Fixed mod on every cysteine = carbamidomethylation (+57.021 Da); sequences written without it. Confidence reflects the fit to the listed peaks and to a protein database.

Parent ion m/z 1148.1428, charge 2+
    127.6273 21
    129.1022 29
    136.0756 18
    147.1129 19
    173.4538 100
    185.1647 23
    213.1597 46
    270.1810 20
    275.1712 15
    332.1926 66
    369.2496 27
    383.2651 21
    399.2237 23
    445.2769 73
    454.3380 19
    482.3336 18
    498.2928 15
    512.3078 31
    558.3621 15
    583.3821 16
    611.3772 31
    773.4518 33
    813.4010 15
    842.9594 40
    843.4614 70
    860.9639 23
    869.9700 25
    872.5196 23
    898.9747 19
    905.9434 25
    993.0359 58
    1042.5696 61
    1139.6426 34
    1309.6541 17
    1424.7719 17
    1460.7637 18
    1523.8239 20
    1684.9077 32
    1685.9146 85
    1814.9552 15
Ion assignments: y1 = 147.1129, y2 = 275.1712, y3 = 332.1926, y4 = 445.2769, y5 = 558.3621, y7 = 773.4518, y8 = 872.5196, y15 = 1684.9077, y15^2+ = 842.9594, b2 = 213.1597, b4 = 369.2496, b5 = 482.3336, b6 = 611.3772, y1-H2O = 129.1022, y16-NH3^2+ = 898.9747, a2 = 185.1647, a5 = 454.3380, a6 = 583.3821, internal-LVG = 270.1810, internal-LVGL = 383.2651, internal-VGLE = 399.2237, y15^2+ M+1 = 843.4614
Shortlist: {"VLVGLEPKDEETIVNTILGQK": "99%"}
Modifications: none
Precursor mass error: -1.0 ppm
Share of listed intensity explained: 53%
Backbone bonds with an ion: 11 of 20
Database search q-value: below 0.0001
Protein: Chromosome-partitioning protein ParB (parB, A0AA86DYS5)
Neutral mass: 2294.271 Da
Residues the ladder does not order: V1-L2, V3-G4, P7-I13, N15-T16

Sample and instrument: The study's record names Sulfurospirillum multivorans and Sulfurospirillum cavolei NBRC 109482. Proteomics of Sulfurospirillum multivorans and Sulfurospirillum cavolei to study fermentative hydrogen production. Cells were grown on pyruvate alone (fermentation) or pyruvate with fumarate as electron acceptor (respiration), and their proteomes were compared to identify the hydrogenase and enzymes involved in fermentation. Recorded for this sample: material: cells; extract: crude extract, short SDS gel cleanup. Proteins were proteolysed with trypsin. The fragmentation method was HCD, and the measurements were made on Orbitrap Fusion.